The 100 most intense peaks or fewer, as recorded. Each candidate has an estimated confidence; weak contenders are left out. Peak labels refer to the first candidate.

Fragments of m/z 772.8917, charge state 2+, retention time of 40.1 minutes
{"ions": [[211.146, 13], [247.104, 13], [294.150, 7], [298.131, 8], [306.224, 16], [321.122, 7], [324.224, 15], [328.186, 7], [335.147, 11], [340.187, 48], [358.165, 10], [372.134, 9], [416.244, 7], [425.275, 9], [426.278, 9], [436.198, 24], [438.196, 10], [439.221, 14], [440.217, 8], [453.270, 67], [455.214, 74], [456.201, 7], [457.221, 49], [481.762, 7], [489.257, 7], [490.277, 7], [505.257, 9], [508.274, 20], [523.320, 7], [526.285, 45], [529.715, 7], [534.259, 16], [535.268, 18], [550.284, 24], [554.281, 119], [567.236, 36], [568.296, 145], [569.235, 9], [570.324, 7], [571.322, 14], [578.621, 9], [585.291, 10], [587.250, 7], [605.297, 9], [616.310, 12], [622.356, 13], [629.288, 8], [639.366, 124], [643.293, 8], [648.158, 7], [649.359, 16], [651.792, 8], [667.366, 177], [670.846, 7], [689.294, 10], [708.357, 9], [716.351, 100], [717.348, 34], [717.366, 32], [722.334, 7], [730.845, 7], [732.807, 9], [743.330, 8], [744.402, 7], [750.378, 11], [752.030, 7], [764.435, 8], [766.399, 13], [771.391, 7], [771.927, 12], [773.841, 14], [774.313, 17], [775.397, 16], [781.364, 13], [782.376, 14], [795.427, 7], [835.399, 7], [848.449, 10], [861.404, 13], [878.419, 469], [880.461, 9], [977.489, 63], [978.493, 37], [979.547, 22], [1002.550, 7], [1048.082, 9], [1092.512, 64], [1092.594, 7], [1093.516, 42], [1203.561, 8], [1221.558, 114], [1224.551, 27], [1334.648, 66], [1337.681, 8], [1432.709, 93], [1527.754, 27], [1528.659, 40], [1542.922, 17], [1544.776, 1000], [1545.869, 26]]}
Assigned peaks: 335.147 -> y2 +C[Carbamidomethyl]R | 436.198 -> y3 +T | 567.236 -> y4 +M | 781.364 -> y6 +TL | 878.419 -> y7 +P | 977.489 -> y8 +V | 1092.512 -> y9 +D | 1221.558 -> y10 +E | 1334.648 -> y11 +I | 716.351 -> y12++ +P | 211.146 -> b2 +LP | 324.224 -> b3 +I | 453.270 -> b4 +E | 568.296 -> b5 +D | 667.366 -> b6 +V | 861.404 -> y7-NH3 | 1203.561 -> y10-H2O | 550.284 -> b5-H2O | 649.359 -> b6-H2O | 425.275 -> a4 | 639.366 -> a6 | 1544.776 -> prec | 340.187 -> PIE internal | 455.214 -> PIED internal | 554.281 -> PIEDV internal | 978.493 -> y8 isotope | 1093.516 -> y9 isotope
First choice: LPIEDVPTLMTC[Carbamidomethyl]R, firm
PTMs: carbamidomethylation on C12
Formula: C66H113N17O21S2
Calculated mass: 1543.7738 Da
Precursor mass error: -3.2 ppm
Bonds covered: 10 of 12
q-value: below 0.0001
Observed mass: 1543.769 Da
Order not fixed by the main ion series: T8-L9, C12-R13

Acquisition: Species: Caulobacter vibrioides NA1000. The digest was prepared with trypsin. MS used: timsTOF Pro.